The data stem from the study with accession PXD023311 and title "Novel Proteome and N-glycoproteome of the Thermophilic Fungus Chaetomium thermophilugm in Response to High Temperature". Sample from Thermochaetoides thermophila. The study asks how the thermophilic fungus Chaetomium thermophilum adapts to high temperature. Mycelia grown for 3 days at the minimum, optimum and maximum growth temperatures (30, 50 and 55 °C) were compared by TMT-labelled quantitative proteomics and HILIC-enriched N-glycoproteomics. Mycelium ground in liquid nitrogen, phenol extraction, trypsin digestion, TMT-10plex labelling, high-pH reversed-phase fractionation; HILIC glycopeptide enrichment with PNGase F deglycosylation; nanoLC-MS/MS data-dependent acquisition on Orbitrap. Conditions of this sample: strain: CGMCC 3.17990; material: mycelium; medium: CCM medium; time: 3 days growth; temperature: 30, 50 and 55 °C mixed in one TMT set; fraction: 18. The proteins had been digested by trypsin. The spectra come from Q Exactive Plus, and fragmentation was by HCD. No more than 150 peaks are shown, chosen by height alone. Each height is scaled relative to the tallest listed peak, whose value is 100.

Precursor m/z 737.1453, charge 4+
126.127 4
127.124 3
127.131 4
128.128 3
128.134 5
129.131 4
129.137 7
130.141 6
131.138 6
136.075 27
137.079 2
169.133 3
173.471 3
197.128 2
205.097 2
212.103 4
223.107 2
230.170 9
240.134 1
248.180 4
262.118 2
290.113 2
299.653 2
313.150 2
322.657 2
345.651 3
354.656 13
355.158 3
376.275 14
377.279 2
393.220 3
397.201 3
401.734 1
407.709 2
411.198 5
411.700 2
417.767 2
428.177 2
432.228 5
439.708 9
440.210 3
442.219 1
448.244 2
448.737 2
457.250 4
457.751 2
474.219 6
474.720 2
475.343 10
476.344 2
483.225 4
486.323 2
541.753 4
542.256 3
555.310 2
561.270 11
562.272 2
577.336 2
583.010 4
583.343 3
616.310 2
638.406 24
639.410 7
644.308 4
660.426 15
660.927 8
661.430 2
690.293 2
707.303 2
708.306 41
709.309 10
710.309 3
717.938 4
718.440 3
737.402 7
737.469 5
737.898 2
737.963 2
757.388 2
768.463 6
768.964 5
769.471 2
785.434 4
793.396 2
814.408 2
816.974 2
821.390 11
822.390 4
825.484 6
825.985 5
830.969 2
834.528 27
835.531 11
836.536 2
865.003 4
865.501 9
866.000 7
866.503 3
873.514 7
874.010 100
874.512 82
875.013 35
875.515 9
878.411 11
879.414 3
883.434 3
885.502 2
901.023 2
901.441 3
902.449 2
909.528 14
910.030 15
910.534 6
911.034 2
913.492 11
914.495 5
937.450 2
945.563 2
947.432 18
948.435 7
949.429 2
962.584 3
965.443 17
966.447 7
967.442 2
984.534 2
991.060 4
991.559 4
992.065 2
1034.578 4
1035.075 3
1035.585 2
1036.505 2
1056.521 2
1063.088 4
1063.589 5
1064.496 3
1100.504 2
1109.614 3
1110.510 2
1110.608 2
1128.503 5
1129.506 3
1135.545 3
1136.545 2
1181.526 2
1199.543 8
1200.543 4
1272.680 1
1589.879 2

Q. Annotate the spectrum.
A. 376.275 [y1], 475.343 [y2], 638.406 [y3], 834.528 [y5], 417.767 [y5^2+], 962.584 [y6], 660.426 [y7^2+], 717.938 [y8^2+], 768.463 [y9^2+], 825.484 [y10^2+], 874.010 [y11^2+], 583.010 [y11^3+], 909.528 [y12^2+], 991.060 [y13^2+], 1034.578 [y14^2+], 1063.088 [y15^2+], 432.228 [b2], 561.270 [b3], 708.306 [b4], 821.390 [b5], 878.411 [b6], 965.443 [b7], 1128.503 [b8], 1199.543 [b9], 1056.521 [b15^2+], 945.563 [y6-NH3], 816.974 [y10-NH3^2+], 865.003 [y11-H2O^2+], 865.501 [y11-NH3^2+], 901.023 [y12-NH3^2+], 644.308 [b4-CH4SO], 690.293 [b4-H2O], 757.388 [b5-CH4SO], 814.408 [b6-CH4SO], 901.441 [b7-CH4SO], 947.432 [b7-H2O], 1135.545 [b9-CH4SO], 1181.526 [b9-H2O], 793.396 [a5], 937.450 [a7], 169.133 [int PV-CO], 197.128 [int PV], 212.103 [int PN], 313.150 [int PNT], 428.177 [int PNTD], 486.323 [int K[+229.1629]Q], 785.434 [int PNTDK[+229.1629]], 913.492 [int PNTDK[+229.1629]Q], 136.075 [Y immonium], 230.170 [whole tag], 126.127 [reporter ion], 127.124 [reporter ion], 127.131 [reporter ion], 128.128 [reporter ion], 128.134 [reporter ion], 129.131 [reporter ion], 129.137 [reporter ion], 130.141 [reporter ion], 131.138 [reporter ion], 137.079 [Y immonium iso1], 377.279 [y1 iso1], 476.344 [y2 iso1], 562.272 [b3 iso1], 583.343 [y11^3+ iso1], 639.410 [y3 iso1], 660.927 [y7^2+ iso1], 661.430 [y7^2+ iso2], 709.309 [b4 iso1], 710.309 [b4 iso2], 718.440 [y8^2+ iso1], 768.964 [y9^2+ iso1], 769.471 [y9^2+ iso2], 822.390 [b5 iso1], 825.985 [y10^2+ iso1], 835.531 [y5 iso1], 836.536 [y5 iso2], 866.000 [y11-NH3^2+ iso1], 866.503 [y11-NH3^2+ iso2], 874.512 [y11^2+ iso1], 875.013 [y11^2+ iso2], 875.515 [y11^2+ iso3], 879.414 [b6 iso1], 902.449 [b7-CH4SO iso1], 910.030 [y12^2+ iso1], 910.534 [y12^2+ iso2], 911.034 [y12^2+ iso3], 914.495 [int PNTDK[+229.1629]Q iso1], 948.435 [b7-H2O iso1], 966.447 [b7 iso1], 967.442 [b7 iso2], 991.559 [y13^2+ iso1], 992.065 [y13^2+ iso2], 1035.075 [y14^2+ iso1], 1035.585 [y14^2+ iso2], 1063.589 [y15^2+ iso1], 1129.506 [b8 iso1], 1136.545 [b9-CH4SO iso1], 1200.543 [b9 iso1]

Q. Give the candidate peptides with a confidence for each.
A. [+229.1629]-SDEM[+15.9949]IGSYAPNTDK[+229.1629]QPVYVK[+229.1629]
Estimated probability: 0.99

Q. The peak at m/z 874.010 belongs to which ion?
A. m/z 874.010: y11^2+, the last 11 residues (PNTDKQPVYVK), charge 2+.